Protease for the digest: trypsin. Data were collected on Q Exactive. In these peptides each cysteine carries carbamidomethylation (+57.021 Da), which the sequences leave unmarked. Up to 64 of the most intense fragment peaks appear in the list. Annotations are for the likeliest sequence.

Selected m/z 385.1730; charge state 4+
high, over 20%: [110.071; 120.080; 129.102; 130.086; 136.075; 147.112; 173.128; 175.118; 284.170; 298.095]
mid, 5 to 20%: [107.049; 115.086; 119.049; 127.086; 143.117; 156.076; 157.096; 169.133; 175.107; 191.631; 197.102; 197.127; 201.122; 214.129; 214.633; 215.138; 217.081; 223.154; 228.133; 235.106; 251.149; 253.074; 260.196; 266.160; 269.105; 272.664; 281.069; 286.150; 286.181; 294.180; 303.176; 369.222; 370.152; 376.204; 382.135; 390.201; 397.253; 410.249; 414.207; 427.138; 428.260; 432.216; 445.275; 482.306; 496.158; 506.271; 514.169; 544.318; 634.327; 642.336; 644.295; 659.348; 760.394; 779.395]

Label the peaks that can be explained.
[(147.112, "y1 +K"), (284.170, "y2 +H"), (397.253, "y3 +I"), (544.318, "y4 +F"), (272.664, "y4(2+)"), (659.348, "y5 +D"), (760.394, "y6 +T"), (298.095, "b2 +CH"), (427.138, "b3 +E"), (514.169, "b4 +S"), (129.102, "y1-18"), (130.086, "y1-17"), (266.160, "y2-18"), (496.158, "b4-18"), (217.081, "internal ES"), (223.154, "internal IH-28"), (251.149, "internal IH"), (110.071, "imm. H"), (120.080, "imm. F"), (136.075, "imm. Y")]

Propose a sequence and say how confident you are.
CHESYTTDFIHK (confidence 99%)

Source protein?
ATP-dependent 6-phosphofructokinase (PFKL, A0A671Z490), residues 632 to 643.

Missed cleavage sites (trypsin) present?
No, none.

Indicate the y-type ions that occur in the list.
y1, y2, y3, y4, y5 and y6.

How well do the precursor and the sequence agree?
By calculation the m/z is 385.1740, which means an error of -2.5 ppm.